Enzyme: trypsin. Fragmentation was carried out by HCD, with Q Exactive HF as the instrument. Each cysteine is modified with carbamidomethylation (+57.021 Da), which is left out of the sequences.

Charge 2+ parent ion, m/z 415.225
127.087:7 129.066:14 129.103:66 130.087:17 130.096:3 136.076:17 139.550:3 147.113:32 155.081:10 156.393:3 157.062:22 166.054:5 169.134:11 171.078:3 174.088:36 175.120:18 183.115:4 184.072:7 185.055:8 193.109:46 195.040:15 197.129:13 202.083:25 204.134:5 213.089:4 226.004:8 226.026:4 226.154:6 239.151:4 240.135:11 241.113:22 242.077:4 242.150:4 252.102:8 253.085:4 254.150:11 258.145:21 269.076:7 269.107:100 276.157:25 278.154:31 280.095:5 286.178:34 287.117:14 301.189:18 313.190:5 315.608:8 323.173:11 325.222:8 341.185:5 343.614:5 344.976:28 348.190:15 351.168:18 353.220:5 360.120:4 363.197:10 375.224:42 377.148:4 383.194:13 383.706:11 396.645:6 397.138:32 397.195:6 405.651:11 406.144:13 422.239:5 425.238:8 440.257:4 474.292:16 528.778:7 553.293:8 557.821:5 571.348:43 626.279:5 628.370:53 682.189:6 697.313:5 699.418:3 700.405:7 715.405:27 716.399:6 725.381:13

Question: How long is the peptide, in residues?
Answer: Residues: 8.

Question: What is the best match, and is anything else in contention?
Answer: NSGPVVEK - almost certain, 99%

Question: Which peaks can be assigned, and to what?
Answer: 147.113 -> y1 | 276.157 -> y2 | 375.224 -> y3 | 474.292 -> y4 | 571.348 -> y5 | 286.178 -> y5++ | 628.370 -> y6 | 715.405 -> y7 | 202.083 -> b2 | 129.103 -> y1-H2O | 130.087 -> y1-NH3 | 258.145 -> y2-H2O | 184.072 -> b2-H2O | 185.055 -> b2-NH3 | 242.077 -> b3-NH3 | 174.088 -> a2 | 254.150 -> internal GPV | 341.185 -> internal SGPV | 353.220 -> internal GPVV

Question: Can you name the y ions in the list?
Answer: y1, y2, y3, y4, y5, y6 and y7.

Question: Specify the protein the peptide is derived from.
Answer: Interstitial collagenase (MMP1, P03956), residues 56 to 63.

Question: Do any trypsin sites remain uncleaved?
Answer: There are none.

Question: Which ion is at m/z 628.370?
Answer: The signal at m/z 628.370 corresponds to y6, namely the last 6 residues (GPVVEK), charge 1+.